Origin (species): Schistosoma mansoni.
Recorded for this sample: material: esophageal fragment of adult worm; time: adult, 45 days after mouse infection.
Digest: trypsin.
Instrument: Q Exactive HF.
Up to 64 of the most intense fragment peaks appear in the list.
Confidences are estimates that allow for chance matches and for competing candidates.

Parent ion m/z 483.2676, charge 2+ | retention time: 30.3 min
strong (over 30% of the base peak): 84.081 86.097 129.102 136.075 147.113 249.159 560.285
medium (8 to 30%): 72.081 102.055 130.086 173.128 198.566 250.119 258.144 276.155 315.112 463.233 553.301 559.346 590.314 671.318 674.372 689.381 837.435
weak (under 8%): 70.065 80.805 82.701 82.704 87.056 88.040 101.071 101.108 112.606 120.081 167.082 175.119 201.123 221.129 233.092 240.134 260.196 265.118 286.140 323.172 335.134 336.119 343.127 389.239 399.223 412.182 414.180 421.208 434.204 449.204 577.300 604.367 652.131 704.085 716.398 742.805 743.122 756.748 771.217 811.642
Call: KYDGLLEK
Chance of being right: 0.99
Monoisotopic mass: 964.5229 Da | Precursor error: -2.4 ppm | Matched intensity: 57% | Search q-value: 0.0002
Identified fragments: immonium K-NH3 84.081, immonium Y 136.075, immonium L/I 86.097, y1-H2O 129.102, y1 147.113, y7 837.435, y6 674.372, y1-NH3 130.086, y2-H2O 258.144, immonium E 102.055, y5 559.346, y2 276.155, internal DGL 286.140, y3 389.239, b5 577.300, internal YDGL 449.204, a1 101.108, internal YDG 336.119, immonium D 88.040, internal DGLL 399.223